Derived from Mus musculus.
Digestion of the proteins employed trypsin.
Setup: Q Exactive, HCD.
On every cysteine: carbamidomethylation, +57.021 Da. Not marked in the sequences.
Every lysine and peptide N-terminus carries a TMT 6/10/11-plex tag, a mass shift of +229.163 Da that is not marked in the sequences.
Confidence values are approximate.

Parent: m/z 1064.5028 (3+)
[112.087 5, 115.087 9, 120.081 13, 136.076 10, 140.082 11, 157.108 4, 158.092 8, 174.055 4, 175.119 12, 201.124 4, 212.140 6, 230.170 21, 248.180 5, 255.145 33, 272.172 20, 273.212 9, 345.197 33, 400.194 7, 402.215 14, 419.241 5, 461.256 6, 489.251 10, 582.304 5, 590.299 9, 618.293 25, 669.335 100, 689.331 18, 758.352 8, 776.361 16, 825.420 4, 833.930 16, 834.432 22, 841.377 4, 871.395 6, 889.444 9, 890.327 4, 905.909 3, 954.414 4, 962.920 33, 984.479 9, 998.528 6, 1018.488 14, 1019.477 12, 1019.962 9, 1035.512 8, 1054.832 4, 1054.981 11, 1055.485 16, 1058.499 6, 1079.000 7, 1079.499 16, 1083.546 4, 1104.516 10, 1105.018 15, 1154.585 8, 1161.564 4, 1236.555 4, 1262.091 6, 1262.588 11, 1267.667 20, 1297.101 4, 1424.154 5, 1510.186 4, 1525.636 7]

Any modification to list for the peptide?
Yes: dioxidation on W9.

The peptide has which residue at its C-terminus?
Arginine (R).

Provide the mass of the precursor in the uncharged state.
Using (m/z − 1.00728) × 3, the mass is 3190.487 Da.

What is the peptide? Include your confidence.
1) DGSEASLEW[Dioxidation]SSDRQDIAVISDSYFPR 90%

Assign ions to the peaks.
  112.087 imm(R-NH3)
  120.081 imm(F)
  136.076 imm(Y)
  157.108 y1-H2O
  158.092 y1-NH3
  175.119 y1
  201.124 SL internal
  230.170 cleaved tag
  255.145 y2-NH3
  272.172 y2
  345.197 b1
  400.194 DRQ internal
  402.215 b2
  419.241 y3
  461.256 a3
  489.251 b3
  582.304 y4
  590.299 a4
  618.293 b4
  669.335 y5
  689.331 b5
  758.352 b6-H2O
  776.361 b6
  825.420 y14-NH3^2+
  833.930 y14^2+
  834.432 y14^2+ M+1
  841.377 b13^2+
  871.395 y7
  889.444 b7
  954.414 b15-NH3^2+
  962.920 b15^2+
  984.479 y8
  1018.488 b8
  1054.981 b17^2+
  1055.485 b17^2+ M+1
  1058.499 precursor-H2O^3+
  1079.000 y18-NH3^2+
  1079.499 y18-NH3^2+ M+1
  1083.546 y9
  1104.516 b18^2+
  1105.018 b18^2+ M+1
  1154.585 y10
  1236.555 b9
  1262.091 b21^2+
  1262.588 b21^2+ M+1
  1267.667 y11
  1297.101 b22-NH3^2+
  1424.154 y25^2+
  1525.636 b12

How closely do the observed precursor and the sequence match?
The deviation from the calculated m/z of 1064.5037 is -0.9 ppm.

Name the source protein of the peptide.
Laminin subunit gamma-1 (Lamc1, P02468), residues 530 to 555.